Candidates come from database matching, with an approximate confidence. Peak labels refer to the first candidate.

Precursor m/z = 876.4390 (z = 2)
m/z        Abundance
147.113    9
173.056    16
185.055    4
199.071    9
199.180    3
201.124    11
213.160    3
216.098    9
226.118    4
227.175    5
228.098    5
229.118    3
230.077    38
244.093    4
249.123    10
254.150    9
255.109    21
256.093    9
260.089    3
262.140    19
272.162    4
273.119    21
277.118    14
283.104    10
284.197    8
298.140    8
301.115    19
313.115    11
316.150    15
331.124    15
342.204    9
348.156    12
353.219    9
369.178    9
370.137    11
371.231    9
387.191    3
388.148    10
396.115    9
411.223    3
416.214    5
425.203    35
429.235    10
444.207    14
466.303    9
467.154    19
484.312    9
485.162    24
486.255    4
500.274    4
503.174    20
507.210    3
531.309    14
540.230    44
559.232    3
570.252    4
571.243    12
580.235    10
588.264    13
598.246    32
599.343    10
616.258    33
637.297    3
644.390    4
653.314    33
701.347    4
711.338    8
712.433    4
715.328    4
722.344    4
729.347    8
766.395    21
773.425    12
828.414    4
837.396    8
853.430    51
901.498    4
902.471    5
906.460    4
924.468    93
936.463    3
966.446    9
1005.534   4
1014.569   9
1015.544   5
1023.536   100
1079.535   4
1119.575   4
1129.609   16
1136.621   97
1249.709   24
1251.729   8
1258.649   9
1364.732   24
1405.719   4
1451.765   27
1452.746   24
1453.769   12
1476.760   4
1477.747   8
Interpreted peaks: y9 = 1023.54, y10 = 1136.62, y8 = 924.47, y7 = 853.43, y4 = 540.23, b3 = 230.08, y3 = 425.20, b7 = 616.26, y5 = 653.31, b7-18 = 598.25, y13 = 1451.77, y11 = 1249.71, b6-18 = 485.16, y12 = 1364.73, a4 = 273.12, y6 = 766.40, b6 = 503.17, y2 = 262.14, b4 = 301.12, b2 = 173.06, internal SDI = 316.15, internal DGAS = 331.12, a7 = 588.26, b5-18 = 370.14, internal SL = 201.12, b4-18 = 283.10, internal SDII = 429.24, b5 = 388.15, internal GAS = 216.10, y1 = 147.11, internal ASL-18 = 254.15, internal IVAS = 371.23, internal DII = 342.20, b8 = 729.35, internal SDI-18 = 298.14, b8-18 = 711.34, internal IVA = 284.20, internal II = 227.18, y9-18 = 1005.53, internal DGA = 244.09, b9 = 828.41, internal ASL = 272.16, y8-18 = 906.46, a8 = 701.35, internal LDYD = 507.21, internal II-28 = 199.18, internal ASDI = 387.19, internal IV = 213.16, internal DI = 229.12
Proposed sequence: GDGASDIIVASLLDYDK
Assignment confidence: near certain, 99%
Also possible: none in contention
Precursor mass error: +0.5 ppm
Share of listed intensity explained: 70%
Backbone bonds with an ion: 15 of 16
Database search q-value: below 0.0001
Taxon: Bdellovibrio bacteriovorus

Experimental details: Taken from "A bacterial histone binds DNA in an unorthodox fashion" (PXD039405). Sample conditions: organism: Bdellovibrio bacteriovorus; material: cells; extract: whole cell extract; method: Q Exactive, HCD, 120 min gradient. Protease used: trypsin. MS2 fragmentation method: HCD.